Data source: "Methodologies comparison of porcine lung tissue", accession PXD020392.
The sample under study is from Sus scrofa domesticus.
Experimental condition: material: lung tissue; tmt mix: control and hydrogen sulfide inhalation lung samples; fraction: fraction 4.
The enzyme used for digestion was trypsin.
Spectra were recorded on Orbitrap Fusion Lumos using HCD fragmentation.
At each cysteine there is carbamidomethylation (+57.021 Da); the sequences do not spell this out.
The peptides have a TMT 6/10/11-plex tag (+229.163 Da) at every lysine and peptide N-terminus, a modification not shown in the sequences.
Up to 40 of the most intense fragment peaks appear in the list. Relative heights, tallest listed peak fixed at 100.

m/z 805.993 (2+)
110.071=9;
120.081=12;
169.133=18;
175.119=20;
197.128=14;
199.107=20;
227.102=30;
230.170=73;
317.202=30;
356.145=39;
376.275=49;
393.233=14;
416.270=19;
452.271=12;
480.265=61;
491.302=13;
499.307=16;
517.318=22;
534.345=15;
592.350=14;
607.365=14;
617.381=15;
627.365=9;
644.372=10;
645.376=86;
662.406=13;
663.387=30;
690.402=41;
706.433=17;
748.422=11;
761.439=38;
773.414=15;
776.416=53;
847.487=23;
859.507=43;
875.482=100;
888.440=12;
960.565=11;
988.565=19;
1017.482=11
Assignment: YLATLETLTK 60%; else YSPKVITTSR as its M+1 isotope 5%
Measured neutral mass: 1609.971 Da
Annotation for the leading candidate: 376.275 y1, 393.233 b1, 230.170 tag ion
Probably co-isolated: SVTQMVMGSTFEDEQEVIR [z=3] - 175.119 y1, 416.270 b2, 517.318 b3, 644.372 y5, 645.376 b4, 773.414 y6, 776.416 b5, 875.482 b6, 888.440 y7, 1017.482 y8